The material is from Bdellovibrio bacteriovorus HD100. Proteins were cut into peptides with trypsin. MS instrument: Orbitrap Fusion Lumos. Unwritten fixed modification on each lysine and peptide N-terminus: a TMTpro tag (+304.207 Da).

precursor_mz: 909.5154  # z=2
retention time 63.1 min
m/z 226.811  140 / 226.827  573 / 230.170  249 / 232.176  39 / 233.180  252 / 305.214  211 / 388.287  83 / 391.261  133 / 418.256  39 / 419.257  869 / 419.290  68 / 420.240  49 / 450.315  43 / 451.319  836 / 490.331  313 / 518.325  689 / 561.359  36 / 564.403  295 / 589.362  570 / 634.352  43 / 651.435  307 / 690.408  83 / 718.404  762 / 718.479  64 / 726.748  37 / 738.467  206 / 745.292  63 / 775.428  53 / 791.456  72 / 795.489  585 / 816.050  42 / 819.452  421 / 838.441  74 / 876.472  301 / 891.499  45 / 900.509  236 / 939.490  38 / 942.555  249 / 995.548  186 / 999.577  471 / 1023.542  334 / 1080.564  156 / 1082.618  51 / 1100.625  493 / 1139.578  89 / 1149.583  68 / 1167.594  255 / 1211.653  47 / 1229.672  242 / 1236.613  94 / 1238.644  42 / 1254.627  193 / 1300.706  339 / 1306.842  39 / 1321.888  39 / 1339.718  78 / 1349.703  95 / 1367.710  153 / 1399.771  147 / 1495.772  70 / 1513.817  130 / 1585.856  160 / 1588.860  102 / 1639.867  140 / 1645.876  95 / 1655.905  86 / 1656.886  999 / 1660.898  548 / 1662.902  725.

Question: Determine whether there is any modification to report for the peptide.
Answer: No, none to report.

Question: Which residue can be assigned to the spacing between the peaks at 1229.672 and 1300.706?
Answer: It works out to 71.034, which fits alanine (A) (residue mass 71.037).

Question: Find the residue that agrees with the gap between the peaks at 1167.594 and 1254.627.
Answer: Gap: 87.033 | Match: serine (S) | Residue mass: 87.032

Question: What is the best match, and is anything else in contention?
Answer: NVAETGFGSSLK - confident

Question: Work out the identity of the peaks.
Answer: 451.319 -> y1, 564.403 -> y2, 651.435 -> y3, 738.467 -> y4, 795.489 -> y5, 942.555 -> y6, 999.577 -> y7, 1100.625 -> y8, 1229.672 -> y9, 1300.706 -> y10, 1399.771 -> y11, 419.257 -> b1, 518.325 -> b2, 589.362 -> b3, 718.404 -> b4, 819.452 -> b5, 876.472 -> b6, 1023.542 -> b7, 1080.564 -> b8, 1167.594 -> b9, 1254.627 -> b10, 1367.710 -> b11, 1082.618 -> y8-H2O, 1211.653 -> y9-H2O, 1149.583 -> b9-H2O, 1236.613 -> b10-H2O, 1349.703 -> b11-H2O, 391.261 -> a1, 490.331 -> a2, 690.408 -> a4, 791.456 -> a5, 995.548 -> a7, 1339.718 -> a11, 900.509 -> parent-H2O^2, 305.214 -> whole tag

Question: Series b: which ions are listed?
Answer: b1, b2, b3, b4, b5, b6, b7, b8, b9, b10 and b11.

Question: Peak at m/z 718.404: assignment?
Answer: m/z 718.404 is labelled b4, which refers to the first 4 residues (NVAE), charge 1+.

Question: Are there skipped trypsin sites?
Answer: None present.

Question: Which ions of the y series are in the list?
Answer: y1, y2, y3, y4, y5, y6, y7, y8, y9, y10 and y11.